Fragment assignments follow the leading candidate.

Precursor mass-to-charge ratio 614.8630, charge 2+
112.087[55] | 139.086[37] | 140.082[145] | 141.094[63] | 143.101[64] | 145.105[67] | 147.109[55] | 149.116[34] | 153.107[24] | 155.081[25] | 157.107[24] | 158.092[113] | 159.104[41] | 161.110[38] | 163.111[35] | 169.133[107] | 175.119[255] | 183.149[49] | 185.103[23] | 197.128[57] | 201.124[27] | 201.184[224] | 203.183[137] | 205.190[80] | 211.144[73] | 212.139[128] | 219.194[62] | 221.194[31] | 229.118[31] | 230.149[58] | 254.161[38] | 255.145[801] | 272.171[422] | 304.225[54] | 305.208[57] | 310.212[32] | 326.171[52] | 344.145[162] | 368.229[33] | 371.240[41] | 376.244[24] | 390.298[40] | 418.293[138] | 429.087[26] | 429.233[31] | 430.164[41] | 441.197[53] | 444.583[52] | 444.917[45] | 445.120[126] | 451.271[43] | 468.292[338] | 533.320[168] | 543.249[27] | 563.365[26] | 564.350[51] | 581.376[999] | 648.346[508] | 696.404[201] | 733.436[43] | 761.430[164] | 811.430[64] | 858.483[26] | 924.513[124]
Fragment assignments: y1 at 175.12, y2 at 272.17, y3 at 371.24, y4 at 468.29, y5 at 581.38, y6 at 696.40, y7 at 811.43, b1 at 418.29, b2 at 533.32, b3 at 648.35, b4 at 761.43, b5 at 858.48, y1-H2O at 157.11, y1-NH3 at 158.09, y2-H2O at 254.16, y2-NH3 at 255.15, y4-NH3 at 451.27, y5-NH3 at 564.35, a1 at 390.30, a4 at 733.44, internal-PV-CO at 169.13, internal-LP-CO at 183.15, internal-PV at 197.13, internal-DL-CO at 201.12, internal-LP at 211.14, internal-DL at 229.12, internal-LPV at 310.21, internal-DLP at 326.17, internal-DDL at 344.15, internal-DDLP at 441.20, Imm-R-NH3 at 112.09, intact tag at 305.21
Call: [iTRAQ8plex]-LDDLPVPR
Chance of being right: 99%
Modifications: an iTRAQ 8-plex tag on the N-terminus; Mass error: -1.3 ppm; Explained intensity: 73%; Backbone bonds with an ion: 7 of 7; Protein match: Zinc finger FYVE domain-containing protein 16 (Zfyve16, D4ADF6); Residues the ladder does not order: none

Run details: Taxonomy: Rattus rattus. Sample details: material: INS-1E insulinoma cells; strain: INS-1E. Digestion enzyme: trypsin. Acquired on LTQ Orbitrap Velos with HCD.